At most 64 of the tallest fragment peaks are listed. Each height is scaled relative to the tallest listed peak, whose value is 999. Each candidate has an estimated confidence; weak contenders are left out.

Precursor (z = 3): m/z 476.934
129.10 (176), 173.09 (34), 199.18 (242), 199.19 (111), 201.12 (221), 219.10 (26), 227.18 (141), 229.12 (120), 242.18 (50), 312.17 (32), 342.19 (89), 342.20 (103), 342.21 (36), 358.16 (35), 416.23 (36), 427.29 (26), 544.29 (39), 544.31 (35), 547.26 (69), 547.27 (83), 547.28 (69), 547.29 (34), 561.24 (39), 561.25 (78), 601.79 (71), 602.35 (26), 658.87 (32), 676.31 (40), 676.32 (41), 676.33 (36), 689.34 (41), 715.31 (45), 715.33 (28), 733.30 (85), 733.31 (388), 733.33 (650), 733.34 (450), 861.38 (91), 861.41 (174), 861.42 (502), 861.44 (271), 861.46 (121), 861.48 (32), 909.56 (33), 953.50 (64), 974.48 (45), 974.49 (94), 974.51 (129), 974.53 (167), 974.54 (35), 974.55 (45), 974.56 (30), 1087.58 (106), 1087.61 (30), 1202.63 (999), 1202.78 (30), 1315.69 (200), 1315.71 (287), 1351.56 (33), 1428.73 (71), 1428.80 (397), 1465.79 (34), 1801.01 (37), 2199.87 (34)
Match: ILDIIKGEMSRPG
Confidence: 99%
Modified residues: none; Chemical formula: C62H109N17O19S; Calculated monoisotopic mass: 1427.7806 Da; Matched intensity: 54%; Backbone bonds with an ion: 10 of 12; Protein: Prosaposin (PSAP, P07602); Taxon: Homo sapiens; Measured neutral mass: 1427.780 Da
Peak annotations: 173.09: y2; 199.18: a2; 201.12: internal LD-CO; 227.18: b2; 229.12: internal LD; 242.18: internal IK; 312.17: y3-NH3; 342.20: b3; 358.16: y7-H2O²⁺; 416.23: y4; 544.31: y10²⁺; 547.27: y5; 676.31: y6; 715.31: y7-H2O; 733.33: y7; 861.42: y8; 974.51: y9; 1087.58: y10; 1202.63: y11; 1315.71: y12; 1428.80: prec

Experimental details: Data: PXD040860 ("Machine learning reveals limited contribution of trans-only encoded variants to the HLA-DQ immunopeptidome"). The biological material was derived from Homo sapiens. Conditions of this sample: run type: fraction series; strain: IHW09100; material: HLA-homozygous B lymphoblastoid cells; medium: RPMI with 15% fetal bovine serum and sodium pyruvate; extract: HLA-DQ-bound peptides (SPVL3 antibody affinity eluate); fraction: RP-HPLC fraction 21. Digestion protocol: none (no protease). Acquired on TripleTOF 5600.